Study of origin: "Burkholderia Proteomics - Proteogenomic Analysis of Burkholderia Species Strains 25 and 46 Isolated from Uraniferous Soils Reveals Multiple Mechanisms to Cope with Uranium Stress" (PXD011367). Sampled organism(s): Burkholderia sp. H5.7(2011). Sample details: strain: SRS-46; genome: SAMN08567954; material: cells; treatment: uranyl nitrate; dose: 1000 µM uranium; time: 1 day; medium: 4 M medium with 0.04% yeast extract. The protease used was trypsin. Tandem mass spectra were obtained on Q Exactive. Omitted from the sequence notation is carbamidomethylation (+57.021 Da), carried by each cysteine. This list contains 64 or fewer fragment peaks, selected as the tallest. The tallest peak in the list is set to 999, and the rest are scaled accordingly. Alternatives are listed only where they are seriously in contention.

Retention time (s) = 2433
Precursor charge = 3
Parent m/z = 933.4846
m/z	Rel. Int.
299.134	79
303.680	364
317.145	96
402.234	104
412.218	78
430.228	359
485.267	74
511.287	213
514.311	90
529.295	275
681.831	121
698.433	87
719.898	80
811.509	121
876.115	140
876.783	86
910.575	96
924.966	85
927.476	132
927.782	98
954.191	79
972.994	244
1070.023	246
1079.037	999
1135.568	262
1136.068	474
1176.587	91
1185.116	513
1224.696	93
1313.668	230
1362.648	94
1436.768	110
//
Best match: TASGIVIPDAAAEKPDQGEVLAIGPGKR with a calcium ion in place of two protons (+37.947 Da) (unlocalised), 0.40
Neutral mass: 2797.432 Da
Peak assignments: 299.134 (b4-H2O); 317.145 (b4); 402.234 (a5); 412.218 (b5-H2O); 430.228 (b5); 511.287 (b6-H2O); 514.311 (y5); 529.295 (b6); 681.831 (b14++); 698.433 (y7); 811.509 (y8); 876.115 (y26+++); 910.575 (y9); 927.476 (precursor-H2O+++); 972.994 (y19++); 1070.023 (y21-H2O++); 1079.037 (y21++); 1135.568 (y22++); 1136.068 (y22++ M+1); 1176.587 (y23-NH3++); 1185.116 (y23++); 1224.696 (y12); 1313.668 (y26++); 1362.648 (b14); 1436.768 (y14)